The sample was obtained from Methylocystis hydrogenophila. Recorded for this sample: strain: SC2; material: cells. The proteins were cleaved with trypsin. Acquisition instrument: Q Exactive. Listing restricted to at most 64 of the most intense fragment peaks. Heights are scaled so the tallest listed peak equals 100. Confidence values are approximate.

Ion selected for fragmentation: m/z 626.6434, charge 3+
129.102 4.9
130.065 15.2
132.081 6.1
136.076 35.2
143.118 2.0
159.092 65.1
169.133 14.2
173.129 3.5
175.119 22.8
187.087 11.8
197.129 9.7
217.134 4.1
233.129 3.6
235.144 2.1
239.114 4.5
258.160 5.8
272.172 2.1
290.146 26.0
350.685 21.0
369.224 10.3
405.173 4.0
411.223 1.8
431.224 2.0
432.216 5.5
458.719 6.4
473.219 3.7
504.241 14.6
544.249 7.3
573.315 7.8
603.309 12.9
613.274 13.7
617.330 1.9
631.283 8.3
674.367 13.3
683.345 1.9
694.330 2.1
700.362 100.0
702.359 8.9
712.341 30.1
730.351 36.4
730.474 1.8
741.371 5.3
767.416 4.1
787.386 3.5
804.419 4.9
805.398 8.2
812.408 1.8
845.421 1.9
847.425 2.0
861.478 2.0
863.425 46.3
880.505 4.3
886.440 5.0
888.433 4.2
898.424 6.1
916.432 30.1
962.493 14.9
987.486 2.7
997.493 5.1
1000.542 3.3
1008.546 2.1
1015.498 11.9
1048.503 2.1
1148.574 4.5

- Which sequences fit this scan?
  HTSFASVWVYPVVDDR
Reliability: almost certain
Runners-up: n/a

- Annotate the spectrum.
  136.076 Y immonium, 159.092 W immonium, 169.133 int PV-CO, 175.119 y1, 197.129 int PV, 239.114 b2, 290.146 y2, 350.685 y6(2+), 405.173 y3, 411.223 int PVVD, 432.216 y7(2+), 458.719 b8(2+), 473.219 b4, 504.241 y4, 544.249 b5, 603.309 y5, 613.274 b6-H2O, 631.283 b6, 700.362 y6, 702.359 a7, 712.341 b7-H2O, 730.351 b7, 845.421 y7-H2O, 863.425 y7, 888.433 a8, 898.424 b8-H2O, 916.432 b8, 962.493 y8, 997.493 b9-H2O, 1015.498 b9, 1148.574 y9

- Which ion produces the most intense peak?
  The identity of the m/z 700.362 peak is y6: the last 6 residues (PVVDDR), charge 1+.

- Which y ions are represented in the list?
  y1, y2, y3, y4, y5, y6, y7, y8 and y9.

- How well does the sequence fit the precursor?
  The calculated m/z comes out at 626.6442, for an error of -1.3 ppm.